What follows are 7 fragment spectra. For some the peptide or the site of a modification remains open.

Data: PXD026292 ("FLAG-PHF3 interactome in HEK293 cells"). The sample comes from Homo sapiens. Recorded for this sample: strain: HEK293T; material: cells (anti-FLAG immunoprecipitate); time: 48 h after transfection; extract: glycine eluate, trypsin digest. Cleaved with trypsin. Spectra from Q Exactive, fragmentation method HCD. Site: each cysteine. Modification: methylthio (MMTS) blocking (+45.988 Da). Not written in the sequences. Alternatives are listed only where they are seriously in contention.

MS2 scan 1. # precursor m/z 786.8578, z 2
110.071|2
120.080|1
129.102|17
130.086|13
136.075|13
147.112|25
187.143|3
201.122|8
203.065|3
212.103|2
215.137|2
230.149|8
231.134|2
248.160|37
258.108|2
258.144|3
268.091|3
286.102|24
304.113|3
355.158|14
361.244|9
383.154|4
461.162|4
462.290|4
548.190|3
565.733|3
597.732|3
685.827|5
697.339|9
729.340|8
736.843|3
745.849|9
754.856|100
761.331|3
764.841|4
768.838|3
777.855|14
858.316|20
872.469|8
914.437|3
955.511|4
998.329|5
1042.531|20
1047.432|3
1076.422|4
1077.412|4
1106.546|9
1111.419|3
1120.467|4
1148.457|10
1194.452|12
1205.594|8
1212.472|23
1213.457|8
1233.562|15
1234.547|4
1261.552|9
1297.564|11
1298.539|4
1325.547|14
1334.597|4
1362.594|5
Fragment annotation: nothing assigned
Possible peptides: none found

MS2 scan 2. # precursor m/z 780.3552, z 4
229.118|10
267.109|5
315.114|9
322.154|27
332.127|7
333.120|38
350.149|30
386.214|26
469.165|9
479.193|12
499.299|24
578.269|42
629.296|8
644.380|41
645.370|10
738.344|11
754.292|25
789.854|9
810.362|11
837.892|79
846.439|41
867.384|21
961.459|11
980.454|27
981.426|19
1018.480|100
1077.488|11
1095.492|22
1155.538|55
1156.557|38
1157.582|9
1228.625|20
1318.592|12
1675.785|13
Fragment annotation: y_5 644.38, y_7 846.44, y_8 961.46, y_9 1018.48, y_10 1155.54, y_11 1318.59, y_15^2+ 837.89, y_18^2+ 980.45, b_2 350.15, b_3 479.19, b_4 578.27, a_2 322.15, internal EV 229.12, internal EH 267.11, internal SDEH 469.17
Possible peptides:
- FW(ox)EVISDEHGIDPTGTYHGDSDLQLDR: 0.40

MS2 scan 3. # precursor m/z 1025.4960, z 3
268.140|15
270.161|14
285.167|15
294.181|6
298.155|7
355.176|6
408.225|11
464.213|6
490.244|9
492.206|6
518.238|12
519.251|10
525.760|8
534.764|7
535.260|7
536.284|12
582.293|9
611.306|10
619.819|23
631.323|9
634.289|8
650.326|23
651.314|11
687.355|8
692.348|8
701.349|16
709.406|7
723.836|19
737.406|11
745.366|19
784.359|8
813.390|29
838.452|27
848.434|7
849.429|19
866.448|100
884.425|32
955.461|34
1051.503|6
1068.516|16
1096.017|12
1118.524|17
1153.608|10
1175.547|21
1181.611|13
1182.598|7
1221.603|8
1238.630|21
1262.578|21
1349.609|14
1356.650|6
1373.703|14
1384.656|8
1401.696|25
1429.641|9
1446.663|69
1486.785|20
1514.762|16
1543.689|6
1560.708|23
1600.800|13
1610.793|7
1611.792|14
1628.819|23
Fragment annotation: nothing assigned
Possible peptides: no peptide assigned

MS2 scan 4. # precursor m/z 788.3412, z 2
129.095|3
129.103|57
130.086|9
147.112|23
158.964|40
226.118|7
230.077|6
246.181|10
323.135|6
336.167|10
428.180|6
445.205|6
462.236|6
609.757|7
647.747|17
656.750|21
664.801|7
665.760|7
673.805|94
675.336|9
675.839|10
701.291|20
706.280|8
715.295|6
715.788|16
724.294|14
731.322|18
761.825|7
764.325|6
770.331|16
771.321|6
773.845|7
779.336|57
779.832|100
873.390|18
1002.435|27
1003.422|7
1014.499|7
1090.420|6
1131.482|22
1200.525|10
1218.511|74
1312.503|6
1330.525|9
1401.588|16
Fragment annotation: y_1 147.11, y_2 246.18, y_8 873.39, y_9 1002.44, y_10 1131.48, y_11 1218.51, y_11^2+ 609.76, y_12^2+ 673.81, y_13^2+ 731.32, b_2 230.08, b_4 445.21, b_12 1330.53, b_12^2+ 665.76, b_13^2+ 715.30, y_1-H2O 129.10, y_1-NH3 130.09, y_12-H2O^2+ 664.80, b_4-NH3 428.18, b_12-H2O 1312.50, b_12-H2O^2+ 656.75, b_13-H2O^2+ 706.28, prec-H2O^2+ 779.34, prec-NH3^2+ 779.83
Possible peptides:
- NDKSEEEQSSSSVK, carrying a sodium ion in place of a proton (+21.982 Da) at an undetermined site: 0.90

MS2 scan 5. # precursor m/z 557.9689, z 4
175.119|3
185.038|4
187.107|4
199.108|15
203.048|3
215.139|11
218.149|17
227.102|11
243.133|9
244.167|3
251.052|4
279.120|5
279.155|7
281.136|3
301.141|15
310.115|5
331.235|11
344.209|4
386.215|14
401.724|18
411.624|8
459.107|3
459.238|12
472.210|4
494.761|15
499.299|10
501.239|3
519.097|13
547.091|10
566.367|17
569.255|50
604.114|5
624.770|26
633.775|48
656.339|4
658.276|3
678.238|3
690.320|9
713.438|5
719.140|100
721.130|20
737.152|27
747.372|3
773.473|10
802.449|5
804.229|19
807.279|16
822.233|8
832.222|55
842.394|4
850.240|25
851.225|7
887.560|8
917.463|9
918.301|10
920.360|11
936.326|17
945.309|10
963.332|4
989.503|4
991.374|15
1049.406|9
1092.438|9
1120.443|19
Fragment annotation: y_2 218.15, y_3 331.24, y_6^2+ 344.21, y_7 802.45, y_7^2+ 401.72, y_8 917.46, y_8^2+ 459.24, y_9^2+ 494.76, y_10^2+ 569.26, y_11^2+ 633.78, y_12^2+ 690.32, b_6 737.15, b_7 850.24, b_8 963.33, y_11-H2O^2+ 624.77, b_4-H2O 547.09, b_5-H2O 604.11, b_6-H2O 719.14, b_7-H2O 832.22, b_8-H2O 945.31, a_2 251.05, internal LE-CO 215.14, internal LE 243.13, internal HGD 310.12
Possible peptides:
- ECCHGDLLECADDR(me)ADLAK: 0.45
- ECCHGDLLECADDRAD(me)LAK: 0.35
- ECCHGDLLECADD(me)RADLAK: 0.10
The doubt is over which residue is modified.

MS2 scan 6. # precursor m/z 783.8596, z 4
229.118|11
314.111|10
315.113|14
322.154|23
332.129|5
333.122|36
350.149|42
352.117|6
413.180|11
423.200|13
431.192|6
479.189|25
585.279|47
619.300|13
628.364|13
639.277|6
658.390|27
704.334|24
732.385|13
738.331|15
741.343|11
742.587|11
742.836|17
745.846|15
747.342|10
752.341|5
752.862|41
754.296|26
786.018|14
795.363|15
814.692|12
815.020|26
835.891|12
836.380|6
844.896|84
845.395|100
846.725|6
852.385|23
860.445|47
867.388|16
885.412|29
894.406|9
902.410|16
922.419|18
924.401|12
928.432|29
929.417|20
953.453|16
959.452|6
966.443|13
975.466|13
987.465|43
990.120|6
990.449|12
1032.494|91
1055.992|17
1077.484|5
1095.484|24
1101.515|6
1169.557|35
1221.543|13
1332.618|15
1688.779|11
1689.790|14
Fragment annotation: y_5 658.39, y_7 860.45, y_8 975.47, y_9 1032.49, y_10 1169.56, y_10^2+ 585.28, y_11 1332.62, y_13^2+ 745.85, y_15 1688.78, y_15^2+ 844.90, y_16^2+ 902.41, y_18^2+ 987.47, y_19^2+ 1055.99, y_19^3+ 704.33, y_20^3+ 747.34, y_22^2+ 1221.54, y_22^3+ 814.69, y_23^3+ 852.39, y_24^3+ 885.41, y_25^3+ 928.43, b_2 350.15, b_3 479.19, y_15-H2O^2+ 835.89, y_15-NH3^2+ 836.38, a_2 322.15, internal EV 229.12, internal W(ox)EV-H2O 413.18, internal HGID 423.20, internal W(ox)EV 431.19, y_22^3+ 13C 815.02, y_15^2+ 13C 845.40, y_15 13C 1689.79
Possible peptides:
- FW(ox)EVISDEHGIDPTGTYHGDSDLQLER: 0.75

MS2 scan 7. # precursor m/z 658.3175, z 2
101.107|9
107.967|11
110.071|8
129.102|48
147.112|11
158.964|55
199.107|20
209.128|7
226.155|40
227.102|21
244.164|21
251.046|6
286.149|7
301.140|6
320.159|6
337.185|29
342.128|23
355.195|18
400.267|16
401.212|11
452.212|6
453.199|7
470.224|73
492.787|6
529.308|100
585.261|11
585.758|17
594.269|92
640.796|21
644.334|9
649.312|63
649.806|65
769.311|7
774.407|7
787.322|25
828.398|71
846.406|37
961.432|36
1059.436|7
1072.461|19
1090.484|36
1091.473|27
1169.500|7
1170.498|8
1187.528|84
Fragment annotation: y_1 147.11, y_2 244.16, y_3 400.27, y_4 529.31, y_5 644.33, y_6 846.41, y_7 961.43, y_8 1090.48, y_9 1187.53, y_9^2+ 594.27, b_2 226.16, b_3 355.20, b_4 470.22, b_6 787.32, b_8 1072.46, b_9^2+ 585.26, y_1-H2O 129.10, y_6-H2O 828.40, y_9-NH3 1170.50, y_9-NH3^2+ 585.76, b_2-NH3 209.13, b_3-H2O 337.19, b_4-H2O 452.21, b_4-NH3 453.20, b_6-H2O 769.31, a_1 101.11, prec-H2O^2+ 649.31, prec-NH3^2+ 649.81, internal PE-CO 199.11, internal PE 227.10, internal ER 286.15, internal PED 342.13
Possible peptides:
- KPEDW(ox)DERPK: 0.90